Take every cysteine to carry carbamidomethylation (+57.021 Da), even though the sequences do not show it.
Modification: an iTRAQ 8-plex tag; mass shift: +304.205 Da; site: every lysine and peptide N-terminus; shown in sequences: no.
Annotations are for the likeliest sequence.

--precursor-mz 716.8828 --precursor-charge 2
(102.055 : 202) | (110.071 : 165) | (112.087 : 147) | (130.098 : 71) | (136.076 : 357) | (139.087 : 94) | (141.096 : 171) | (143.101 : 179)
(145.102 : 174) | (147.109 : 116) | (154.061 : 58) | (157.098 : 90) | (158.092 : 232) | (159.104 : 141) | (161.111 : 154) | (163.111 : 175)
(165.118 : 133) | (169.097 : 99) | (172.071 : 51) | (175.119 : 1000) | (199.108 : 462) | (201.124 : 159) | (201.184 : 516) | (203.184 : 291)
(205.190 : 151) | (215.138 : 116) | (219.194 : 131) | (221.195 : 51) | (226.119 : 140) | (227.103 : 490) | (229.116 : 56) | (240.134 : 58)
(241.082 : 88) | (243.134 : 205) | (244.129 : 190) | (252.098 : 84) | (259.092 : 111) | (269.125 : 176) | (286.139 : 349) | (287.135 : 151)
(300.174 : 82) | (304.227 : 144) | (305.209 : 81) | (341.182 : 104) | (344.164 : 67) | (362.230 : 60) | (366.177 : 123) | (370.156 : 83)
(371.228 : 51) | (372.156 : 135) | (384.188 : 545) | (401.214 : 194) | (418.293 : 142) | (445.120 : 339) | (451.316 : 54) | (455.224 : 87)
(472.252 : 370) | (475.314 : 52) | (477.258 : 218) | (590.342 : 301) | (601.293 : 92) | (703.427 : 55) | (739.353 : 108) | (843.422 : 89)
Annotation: immonium E (102.055), immonium R-NH3 (112.087), y1-NH3 (158.092), y1 (175.119), internal GDL (286.139), y2-NH3 (287.135), tag ion (305.209), y3-NH3 (384.188), y3 (401.214), b1 (418.293), y4-NH3 (455.224), y4 (472.252), b2 (475.314), b3 (590.342), y5 (601.293), b4 (703.427), y7 (843.422)
Best candidate: LGDLEEAPER (0.99)
Precursor error: -0.1 ppm | Intensity explained: 36% | Backbone bonds with an ion: 8 of 9 | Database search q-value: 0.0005 | Neutral mass: 1431.751 Da

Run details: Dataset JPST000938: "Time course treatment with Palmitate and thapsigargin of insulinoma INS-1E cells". Species sampled: Rattus rattus. The sample: material: INS-1E insulinoma cells; strain: INS-1E. The digesting enzyme was trypsin. The mass spectrometer used was LTQ Orbitrap Velos, with HCD as the fragmentation method.